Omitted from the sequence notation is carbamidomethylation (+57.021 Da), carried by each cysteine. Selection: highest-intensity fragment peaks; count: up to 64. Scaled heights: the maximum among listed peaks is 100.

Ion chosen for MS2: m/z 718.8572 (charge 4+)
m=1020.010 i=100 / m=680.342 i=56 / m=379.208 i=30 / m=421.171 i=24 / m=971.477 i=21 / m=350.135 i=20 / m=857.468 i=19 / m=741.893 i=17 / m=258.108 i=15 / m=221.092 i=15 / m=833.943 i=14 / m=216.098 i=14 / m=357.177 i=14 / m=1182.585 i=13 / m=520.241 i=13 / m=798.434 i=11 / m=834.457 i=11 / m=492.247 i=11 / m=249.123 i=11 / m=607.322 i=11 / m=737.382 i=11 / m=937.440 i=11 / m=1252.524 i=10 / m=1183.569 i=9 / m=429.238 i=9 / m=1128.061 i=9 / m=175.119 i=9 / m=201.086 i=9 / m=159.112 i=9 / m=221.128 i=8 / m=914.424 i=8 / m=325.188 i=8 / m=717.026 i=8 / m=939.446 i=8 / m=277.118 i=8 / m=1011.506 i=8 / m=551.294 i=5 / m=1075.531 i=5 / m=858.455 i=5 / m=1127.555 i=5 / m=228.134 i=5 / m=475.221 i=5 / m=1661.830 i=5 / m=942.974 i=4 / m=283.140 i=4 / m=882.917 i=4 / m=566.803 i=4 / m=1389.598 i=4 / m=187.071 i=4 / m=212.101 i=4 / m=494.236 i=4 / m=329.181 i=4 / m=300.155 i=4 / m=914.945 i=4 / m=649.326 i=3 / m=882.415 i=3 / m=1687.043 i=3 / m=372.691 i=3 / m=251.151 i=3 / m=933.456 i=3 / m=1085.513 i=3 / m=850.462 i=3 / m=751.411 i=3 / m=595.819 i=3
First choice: unknown

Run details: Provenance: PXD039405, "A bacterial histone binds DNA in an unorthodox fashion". Recorded for this sample: organism: Bdellovibrio bacteriovorus; material: cells; extract: whole cell extract; method: Q Exactive, HCD, 120 min gradient. Protein cleavage by trypsin. Method used for fragmentation: HCD.